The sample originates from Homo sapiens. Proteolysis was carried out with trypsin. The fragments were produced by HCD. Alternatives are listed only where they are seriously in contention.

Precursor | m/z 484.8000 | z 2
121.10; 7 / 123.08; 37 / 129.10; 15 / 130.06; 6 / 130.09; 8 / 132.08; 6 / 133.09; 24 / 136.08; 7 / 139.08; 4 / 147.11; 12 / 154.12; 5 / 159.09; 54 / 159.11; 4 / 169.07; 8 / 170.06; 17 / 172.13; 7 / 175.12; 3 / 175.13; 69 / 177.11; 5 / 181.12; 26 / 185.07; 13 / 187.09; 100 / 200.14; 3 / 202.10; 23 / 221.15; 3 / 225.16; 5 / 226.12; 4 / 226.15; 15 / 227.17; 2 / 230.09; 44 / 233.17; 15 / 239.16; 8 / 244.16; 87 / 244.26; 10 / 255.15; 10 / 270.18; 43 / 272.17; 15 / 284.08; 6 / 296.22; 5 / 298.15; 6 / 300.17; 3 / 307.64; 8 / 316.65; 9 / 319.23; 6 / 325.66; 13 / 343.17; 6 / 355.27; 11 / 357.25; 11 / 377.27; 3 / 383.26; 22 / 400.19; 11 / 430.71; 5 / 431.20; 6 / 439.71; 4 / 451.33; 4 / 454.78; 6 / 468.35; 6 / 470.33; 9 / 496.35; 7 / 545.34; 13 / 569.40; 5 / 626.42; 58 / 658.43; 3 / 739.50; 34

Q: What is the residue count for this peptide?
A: It has 8 residues.

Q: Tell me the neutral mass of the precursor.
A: Applying (m/z − 1.00728) × 2 yields 967.585 Da.

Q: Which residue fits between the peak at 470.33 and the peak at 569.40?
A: The difference is 99.07, which corresponds to valine (V), residue mass 99.07.

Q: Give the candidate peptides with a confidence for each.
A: [Carbamyl]-WLGVLLPK
Confidence: 99%

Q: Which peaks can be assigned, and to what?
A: 129.10 = y1-H2O, 130.09 = y1-NH3, 147.11 = y1, 159.09 = Imm-W, 202.10 = a1, 226.15 = y2-H2O, 230.09 = b1, 244.16 = y2, 270.18 = int(LGV), 343.17 = b2, 357.25 = y3, 383.26 = int(LGVL), 400.19 = b3, 470.33 = y4, 569.40 = y5, 626.42 = y6, 739.50 = y7

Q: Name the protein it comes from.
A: Beta-galactosidase (GLB1, P16278), residues 161 to 168.

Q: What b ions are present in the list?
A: b1, b2 and b3.